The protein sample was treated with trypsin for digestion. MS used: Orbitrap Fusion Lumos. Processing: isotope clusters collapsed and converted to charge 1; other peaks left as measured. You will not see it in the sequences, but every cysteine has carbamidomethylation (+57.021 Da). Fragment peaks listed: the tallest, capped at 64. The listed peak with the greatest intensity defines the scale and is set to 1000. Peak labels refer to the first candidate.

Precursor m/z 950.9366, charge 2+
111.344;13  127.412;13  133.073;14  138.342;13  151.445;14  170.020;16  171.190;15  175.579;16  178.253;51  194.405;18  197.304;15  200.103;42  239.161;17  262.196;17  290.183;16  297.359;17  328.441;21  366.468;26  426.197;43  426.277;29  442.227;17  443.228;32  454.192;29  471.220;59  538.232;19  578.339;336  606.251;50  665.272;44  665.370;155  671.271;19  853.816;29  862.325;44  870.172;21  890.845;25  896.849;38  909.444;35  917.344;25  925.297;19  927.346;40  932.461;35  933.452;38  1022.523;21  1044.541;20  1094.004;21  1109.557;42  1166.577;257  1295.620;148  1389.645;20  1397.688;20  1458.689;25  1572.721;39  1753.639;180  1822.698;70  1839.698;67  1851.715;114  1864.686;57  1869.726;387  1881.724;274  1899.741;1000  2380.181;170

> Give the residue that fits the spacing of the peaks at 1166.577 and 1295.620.
Gap of 129.043 observed, consistent with residue mass 129.043 for glutamate (E).

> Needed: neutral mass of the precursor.
1899.859 Da, i.e. (m/z − 1.00728) × 2.

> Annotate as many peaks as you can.
b2 at 200.103; y5 at 578.339; b5 at 606.251; y6 at 665.370; b8-NH3 at 862.325; y9 at 1022.523; y10 at 1109.557; y11 at 1166.577; y12 at 1295.620; y13 at 1458.689; y14 at 1572.721

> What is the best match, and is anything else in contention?
AQENYEGSEEVSPPQTK[Label:13C(6)15N(2)]
Certainty: high

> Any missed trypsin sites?
No missed sites.